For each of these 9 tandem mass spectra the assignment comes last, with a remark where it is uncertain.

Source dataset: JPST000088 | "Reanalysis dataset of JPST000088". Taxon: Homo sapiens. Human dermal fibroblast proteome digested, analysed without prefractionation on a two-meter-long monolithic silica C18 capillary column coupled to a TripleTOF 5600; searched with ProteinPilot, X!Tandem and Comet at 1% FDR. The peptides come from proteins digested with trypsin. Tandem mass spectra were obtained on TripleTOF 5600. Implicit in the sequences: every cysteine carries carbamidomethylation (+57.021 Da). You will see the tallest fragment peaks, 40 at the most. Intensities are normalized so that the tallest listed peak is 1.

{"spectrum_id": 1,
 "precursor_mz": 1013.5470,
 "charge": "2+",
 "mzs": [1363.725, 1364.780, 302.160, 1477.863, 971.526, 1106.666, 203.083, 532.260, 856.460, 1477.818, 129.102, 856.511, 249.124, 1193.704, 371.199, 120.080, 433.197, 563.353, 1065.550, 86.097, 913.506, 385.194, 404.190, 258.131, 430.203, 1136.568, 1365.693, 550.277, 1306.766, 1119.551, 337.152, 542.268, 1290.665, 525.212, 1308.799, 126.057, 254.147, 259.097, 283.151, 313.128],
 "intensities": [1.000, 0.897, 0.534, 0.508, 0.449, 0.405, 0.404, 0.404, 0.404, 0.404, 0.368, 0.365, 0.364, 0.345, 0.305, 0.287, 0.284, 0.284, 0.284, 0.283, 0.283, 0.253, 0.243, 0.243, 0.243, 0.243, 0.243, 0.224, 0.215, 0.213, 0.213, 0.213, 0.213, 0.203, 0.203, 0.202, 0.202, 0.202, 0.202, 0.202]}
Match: MAVTFIGNSTAIQELFKR [weak, 60%]; or other [weak, 40%]
Explained peaks: y(12) at 1363.725 | b(2) at 203.083 | b(5) at 550.277 | b(4)-H2O at 385.194 | b(5)-H2O at 532.260 | imm(L/I) at 86.097 | imm(F) at 120.080

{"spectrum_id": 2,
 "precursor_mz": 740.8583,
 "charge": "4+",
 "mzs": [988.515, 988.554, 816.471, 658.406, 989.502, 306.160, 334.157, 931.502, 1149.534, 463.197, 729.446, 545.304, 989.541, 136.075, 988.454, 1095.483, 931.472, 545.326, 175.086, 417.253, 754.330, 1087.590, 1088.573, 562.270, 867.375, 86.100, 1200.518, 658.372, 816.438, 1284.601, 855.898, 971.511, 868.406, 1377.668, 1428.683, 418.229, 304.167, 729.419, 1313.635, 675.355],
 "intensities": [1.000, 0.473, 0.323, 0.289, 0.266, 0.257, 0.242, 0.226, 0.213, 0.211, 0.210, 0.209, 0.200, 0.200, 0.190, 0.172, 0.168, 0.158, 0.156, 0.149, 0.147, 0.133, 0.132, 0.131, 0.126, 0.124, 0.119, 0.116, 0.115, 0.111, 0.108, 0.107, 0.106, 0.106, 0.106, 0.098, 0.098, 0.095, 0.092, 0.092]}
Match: FWEVISDEHGIDPAGGYVGDSALQLER [very strong, 99%]
Molecular formula: C132H194N34O44
Precursor error: +1.8 ppm
Explained peaks: y(2) at 304.167 | y(3) at 417.253 | y(4) at 545.304 | y(5) at 658.406 | y(6) at 729.419 | y(7) at 816.471 | y(8) at 931.472 | y(9) at 988.515 | y(10) at 1087.590 | b(2) at 334.157 | b(3) at 463.197 | b(4) at 562.270 | b(5) at 675.355 | b(10) at 1200.518 | b(11) at 1313.635 | b(16)^2 at 855.898 | b(8)-H2O at 988.454 | a(2) at 306.160 | imm(L/I) at 86.100 | imm(Y) at 136.075

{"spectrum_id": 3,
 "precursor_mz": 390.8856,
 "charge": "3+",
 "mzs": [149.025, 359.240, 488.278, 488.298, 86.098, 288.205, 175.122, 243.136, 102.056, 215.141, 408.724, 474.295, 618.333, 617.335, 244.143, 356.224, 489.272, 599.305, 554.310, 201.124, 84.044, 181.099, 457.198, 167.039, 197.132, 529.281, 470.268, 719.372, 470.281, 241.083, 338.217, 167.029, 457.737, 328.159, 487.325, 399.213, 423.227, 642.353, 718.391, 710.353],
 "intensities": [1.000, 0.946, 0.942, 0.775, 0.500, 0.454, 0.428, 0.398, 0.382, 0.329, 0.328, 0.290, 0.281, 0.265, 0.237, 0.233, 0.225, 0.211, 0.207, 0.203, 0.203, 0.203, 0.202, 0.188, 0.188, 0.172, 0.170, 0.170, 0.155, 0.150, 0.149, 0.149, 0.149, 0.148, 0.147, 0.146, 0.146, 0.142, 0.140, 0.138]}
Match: ELIPTEEALR [very strong, 99%]
Molecular formula: C51H87N13O18
Precursor error: +4.9 ppm
Explained peaks: y(1) at 175.122 | y(2) at 288.205 | y(3) at 359.240 | y(4) at 488.278 | y(5) at 617.335 | y(6) at 718.391 | b(2) at 243.136 | b(3) at 356.224 | b(5) at 554.310 | y(4)-H2O at 470.268 | y(5)-H2O at 599.305 | y(7)-H2O^2 at 399.213 | a(1) at 102.056 | a(2) at 215.141 | int PTEE at 457.198 | imm(E-H2O) at 84.044 | imm(L/I) at 86.098

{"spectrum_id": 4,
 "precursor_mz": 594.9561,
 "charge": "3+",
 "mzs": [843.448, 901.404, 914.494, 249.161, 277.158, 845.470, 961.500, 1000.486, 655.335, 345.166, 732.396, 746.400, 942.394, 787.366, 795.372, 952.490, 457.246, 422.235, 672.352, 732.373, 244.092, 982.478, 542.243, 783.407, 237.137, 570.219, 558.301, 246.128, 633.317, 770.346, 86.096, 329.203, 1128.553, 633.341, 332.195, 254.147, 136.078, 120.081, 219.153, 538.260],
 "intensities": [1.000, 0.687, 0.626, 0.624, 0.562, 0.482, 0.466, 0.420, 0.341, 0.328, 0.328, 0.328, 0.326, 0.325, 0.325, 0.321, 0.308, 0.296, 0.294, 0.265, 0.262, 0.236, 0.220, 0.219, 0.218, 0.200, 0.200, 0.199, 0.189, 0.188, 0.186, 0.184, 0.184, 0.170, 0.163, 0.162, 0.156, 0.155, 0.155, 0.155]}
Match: AVQDQLQVNDNTQGPR [strong, 90%]
Molecular formula: C72H119N25O28
Precursor error: -10.7 ppm
Explained peaks: y(4) at 457.246 | y(5) at 558.301 | y(6) at 672.352 | y(7) at 787.366 | y(8) at 901.404 | y(9) at 1000.486 | y(10) at 1128.553 | y(14)^3 at 538.260 | b(6) at 655.335 | b(7) at 783.407 | y(7)-NH3 at 770.346 | y(9)-H2O at 982.478 | imm(L/I) at 86.096

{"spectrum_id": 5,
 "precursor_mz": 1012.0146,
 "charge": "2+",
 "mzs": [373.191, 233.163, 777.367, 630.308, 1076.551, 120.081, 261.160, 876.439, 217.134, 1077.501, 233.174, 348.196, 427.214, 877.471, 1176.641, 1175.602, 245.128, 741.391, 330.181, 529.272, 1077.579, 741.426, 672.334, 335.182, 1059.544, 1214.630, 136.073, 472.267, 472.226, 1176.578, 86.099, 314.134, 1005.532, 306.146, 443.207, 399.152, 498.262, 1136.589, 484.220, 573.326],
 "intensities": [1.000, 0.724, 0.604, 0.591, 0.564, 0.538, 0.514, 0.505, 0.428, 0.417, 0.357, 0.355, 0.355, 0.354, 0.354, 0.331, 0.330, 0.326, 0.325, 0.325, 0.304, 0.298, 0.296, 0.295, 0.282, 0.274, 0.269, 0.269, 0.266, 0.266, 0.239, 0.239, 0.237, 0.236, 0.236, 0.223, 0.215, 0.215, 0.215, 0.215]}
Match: FLSQPFQVAEVFTGHMGK [strong, 90%]
Molecular formula: C94H139N23O25S
Precursor error: +5.6 ppm
Explained peaks: y(4) at 472.226 | y(6) at 630.308 | y(7) at 777.367 | y(8) at 876.439 | y(11) at 1175.602 | b(2) at 261.160 | b(3) at 348.196 | b(3)-H2O at 330.181 | a(2) at 233.163 | int FTG at 306.146 | int FTGH at 443.207 | int PFQVAE at 672.334 | imm(L/I) at 86.099 | imm(F) at 120.081

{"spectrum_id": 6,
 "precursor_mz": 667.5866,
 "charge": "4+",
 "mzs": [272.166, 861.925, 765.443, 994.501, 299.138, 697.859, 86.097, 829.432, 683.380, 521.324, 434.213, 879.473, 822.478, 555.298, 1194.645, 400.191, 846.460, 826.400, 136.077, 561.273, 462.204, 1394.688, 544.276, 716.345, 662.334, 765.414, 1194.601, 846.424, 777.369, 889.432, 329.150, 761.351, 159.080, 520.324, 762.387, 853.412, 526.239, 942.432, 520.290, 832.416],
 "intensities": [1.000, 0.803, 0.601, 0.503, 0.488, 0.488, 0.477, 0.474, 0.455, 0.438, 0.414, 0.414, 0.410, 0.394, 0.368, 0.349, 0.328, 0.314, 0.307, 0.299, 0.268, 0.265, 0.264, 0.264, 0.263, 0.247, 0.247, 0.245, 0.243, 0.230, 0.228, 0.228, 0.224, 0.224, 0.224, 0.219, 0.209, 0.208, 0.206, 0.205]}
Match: TGLIPSNYVAEQAESIDNPLHEAAK [very strong, 99%]
Molecular formula: C116H183N31O41
Precursor error: -0.6 ppm
Explained peaks: y(5) at 555.298 | y(7) at 765.414 | y(8) at 879.473 | y(9) at 994.501 | y(11) at 1194.601 | y(12)^2 at 662.334 | y(13) at 1394.688 | y(13)^2 at 697.859 | y(15)^2 at 826.400 | y(16)^2 at 861.925 | b(2) at 159.080 | b(3) at 272.166 | b(7) at 683.380 | b(8) at 846.424 | y(16)-NH3^2 at 853.412 | int PSN at 299.138 | int AEQ at 329.150 | int PSNY at 462.204 | int PSNYV at 561.273 | imm(L/I) at 86.097 | imm(Y) at 136.077

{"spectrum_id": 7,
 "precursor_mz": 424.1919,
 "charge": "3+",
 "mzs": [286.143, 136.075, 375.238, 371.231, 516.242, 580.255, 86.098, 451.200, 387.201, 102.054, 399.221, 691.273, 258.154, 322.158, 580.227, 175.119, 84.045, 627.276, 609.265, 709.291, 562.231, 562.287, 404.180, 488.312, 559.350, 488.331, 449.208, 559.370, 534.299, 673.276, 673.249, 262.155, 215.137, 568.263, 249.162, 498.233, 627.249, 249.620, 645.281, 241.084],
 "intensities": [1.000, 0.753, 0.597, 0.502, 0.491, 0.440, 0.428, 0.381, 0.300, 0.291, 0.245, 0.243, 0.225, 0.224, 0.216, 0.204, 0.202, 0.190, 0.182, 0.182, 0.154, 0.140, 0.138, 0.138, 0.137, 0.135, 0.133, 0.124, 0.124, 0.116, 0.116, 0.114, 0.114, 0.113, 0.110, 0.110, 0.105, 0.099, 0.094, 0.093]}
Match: LGDLYEEEM[+15.9949]R [very strong, 99%]
Molecular formula: C53H83N13O21S
Precursor error: -0.7 ppm
Explained peaks: y(1) at 175.119 | y(2) at 322.158 | y(3) at 451.200 | y(4) at 580.255 | y(5) at 709.291 | b(3) at 286.143 | b(4) at 399.221 | b(5) at 562.287 | y(3)-CH4SO at 387.201 | y(4)-CH4SO at 516.242 | y(4)-H2O at 562.231 | y(5)-H2O at 691.273 | a(4) at 371.231 | a(5) at 534.299 | int GDLY at 449.208 | imm(E-H2O) at 84.045 | imm(L/I) at 86.098 | imm(E) at 102.054 | imm(Y) at 136.075

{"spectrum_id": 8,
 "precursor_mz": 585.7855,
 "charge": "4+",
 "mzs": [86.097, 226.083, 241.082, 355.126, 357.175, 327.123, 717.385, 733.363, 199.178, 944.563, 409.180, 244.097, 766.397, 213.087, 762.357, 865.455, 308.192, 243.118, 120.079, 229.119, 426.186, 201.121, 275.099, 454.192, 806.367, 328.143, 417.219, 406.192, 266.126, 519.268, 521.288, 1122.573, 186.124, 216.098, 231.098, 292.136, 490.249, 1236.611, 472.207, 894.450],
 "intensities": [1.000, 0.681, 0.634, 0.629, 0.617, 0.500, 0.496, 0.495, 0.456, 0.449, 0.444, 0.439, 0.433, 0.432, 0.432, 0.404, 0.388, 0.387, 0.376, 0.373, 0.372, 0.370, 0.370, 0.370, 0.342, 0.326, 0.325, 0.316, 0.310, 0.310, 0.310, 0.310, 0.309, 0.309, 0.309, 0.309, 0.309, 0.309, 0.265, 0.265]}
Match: EENVGLHQTLDQTLNELNCI [strong, 90%]
Molecular formula: C97H158N28O37S
Precursor error: +2.8 ppm
Explained peaks: y(2) at 292.136 | y(4) at 519.268 | y(6) at 762.357 | b(4) at 472.207 | b(11) at 1236.611 | b(13)^2 at 733.363 | b(2)-H2O at 241.082 | b(3)-H2O at 355.126 | a(2) at 231.098 | imm(L/I) at 86.097

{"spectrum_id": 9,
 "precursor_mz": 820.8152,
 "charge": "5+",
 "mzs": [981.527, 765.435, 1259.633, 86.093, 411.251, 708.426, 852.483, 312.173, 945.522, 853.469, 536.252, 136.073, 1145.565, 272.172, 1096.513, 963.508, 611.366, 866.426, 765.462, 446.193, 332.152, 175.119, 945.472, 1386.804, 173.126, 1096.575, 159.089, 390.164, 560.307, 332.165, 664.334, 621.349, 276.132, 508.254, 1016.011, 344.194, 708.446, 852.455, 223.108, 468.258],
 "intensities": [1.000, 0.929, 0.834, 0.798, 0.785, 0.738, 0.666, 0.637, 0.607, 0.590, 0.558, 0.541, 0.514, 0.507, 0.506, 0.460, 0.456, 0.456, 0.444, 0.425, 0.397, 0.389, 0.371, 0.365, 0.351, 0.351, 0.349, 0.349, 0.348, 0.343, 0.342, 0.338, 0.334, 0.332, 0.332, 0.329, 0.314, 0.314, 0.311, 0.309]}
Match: YSVWIGGSILASLSTFQQMWISKQEYDESGPSIVHR [strong, 90%]
Molecular formula: C186H279N47O56S
Precursor error: +6.0 ppm
Explained peaks: y(1) at 175.119 | y(2) at 312.173 | y(3) at 411.251 | y(5) at 611.366 | y(6) at 708.426 | y(7) at 765.435 | y(8) at 852.455 | y(9) at 981.527 | y(11) at 1259.633 | y(15)^2 at 866.426 | y(17)^2 at 1016.011 | y(19)^2 at 1145.565 | b(4) at 536.252 | b(9) at 963.508 | b(3)-H2O at 332.165 | b(9)-H2O at 945.472 | a(2) at 223.108 | int SKQ at 344.194 | imm(Y) at 136.073